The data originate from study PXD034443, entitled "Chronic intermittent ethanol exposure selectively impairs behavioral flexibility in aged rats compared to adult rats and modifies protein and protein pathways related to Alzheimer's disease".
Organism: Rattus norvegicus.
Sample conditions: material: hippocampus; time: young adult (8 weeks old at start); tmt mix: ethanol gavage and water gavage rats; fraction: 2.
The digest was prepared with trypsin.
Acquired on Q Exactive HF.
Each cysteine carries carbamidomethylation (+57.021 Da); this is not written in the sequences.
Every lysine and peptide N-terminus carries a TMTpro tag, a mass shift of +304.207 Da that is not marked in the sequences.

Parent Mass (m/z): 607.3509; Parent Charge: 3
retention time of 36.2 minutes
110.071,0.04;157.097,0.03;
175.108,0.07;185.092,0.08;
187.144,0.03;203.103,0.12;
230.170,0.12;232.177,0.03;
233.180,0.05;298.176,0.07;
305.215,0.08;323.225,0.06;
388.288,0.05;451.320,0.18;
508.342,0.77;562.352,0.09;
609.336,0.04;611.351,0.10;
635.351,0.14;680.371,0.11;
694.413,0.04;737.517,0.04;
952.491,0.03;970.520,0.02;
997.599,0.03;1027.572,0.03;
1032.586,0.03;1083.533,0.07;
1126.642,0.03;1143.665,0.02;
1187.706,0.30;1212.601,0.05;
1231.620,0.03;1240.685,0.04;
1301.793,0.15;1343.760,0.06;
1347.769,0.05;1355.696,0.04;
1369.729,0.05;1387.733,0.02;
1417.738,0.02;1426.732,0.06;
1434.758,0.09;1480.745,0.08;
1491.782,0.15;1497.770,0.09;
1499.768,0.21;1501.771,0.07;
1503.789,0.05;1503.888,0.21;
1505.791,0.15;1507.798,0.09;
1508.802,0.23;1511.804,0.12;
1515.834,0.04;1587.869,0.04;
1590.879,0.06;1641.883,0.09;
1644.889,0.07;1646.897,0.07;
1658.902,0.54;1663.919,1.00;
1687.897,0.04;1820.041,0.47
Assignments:
451.320: y1 +K
694.413: y3 +NE
952.491: y5 +EE
1083.533: y6 +M
737.517: b1 +K
997.599: b3 +ME
1126.642: b4 +E
1240.685: b5 +N
1369.729: b6 +E
562.352: y2-H2O
1820.041: p
305.215: cleaved tag
Candidate: KMEENEK, very likely
Chemical formula: C60[13C]21H137N13[15N]6O24S; Theoretical neutral mass: 1819.0331 Da; Explained intensity: 16%; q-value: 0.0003